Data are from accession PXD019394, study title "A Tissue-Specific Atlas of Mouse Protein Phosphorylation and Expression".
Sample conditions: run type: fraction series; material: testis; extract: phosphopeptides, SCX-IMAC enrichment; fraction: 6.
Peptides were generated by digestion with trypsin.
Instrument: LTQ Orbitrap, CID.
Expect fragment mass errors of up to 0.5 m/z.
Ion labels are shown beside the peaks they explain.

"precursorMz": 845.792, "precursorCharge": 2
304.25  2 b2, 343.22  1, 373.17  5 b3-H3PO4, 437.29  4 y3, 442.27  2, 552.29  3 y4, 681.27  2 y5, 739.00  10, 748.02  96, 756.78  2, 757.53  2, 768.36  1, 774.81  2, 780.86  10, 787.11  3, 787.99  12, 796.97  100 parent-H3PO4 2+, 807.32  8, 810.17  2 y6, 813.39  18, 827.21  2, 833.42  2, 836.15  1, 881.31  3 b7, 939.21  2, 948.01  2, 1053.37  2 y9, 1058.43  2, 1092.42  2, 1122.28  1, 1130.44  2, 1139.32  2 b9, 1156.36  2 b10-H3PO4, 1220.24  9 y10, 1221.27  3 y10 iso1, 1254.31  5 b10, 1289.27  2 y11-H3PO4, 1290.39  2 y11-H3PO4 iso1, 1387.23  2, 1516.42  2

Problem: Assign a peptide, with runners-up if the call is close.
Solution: RFS[Phospho]S[Phospho]GGEEEDFDR (confidence 99%)

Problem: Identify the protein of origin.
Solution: Actin-binding LIM protein 3 (Ablim3, Q69ZX8), residues 500 to 512.

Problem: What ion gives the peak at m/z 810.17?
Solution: m/z 810.17: y6, the last 6 residues (EEDFDR), charge 1+.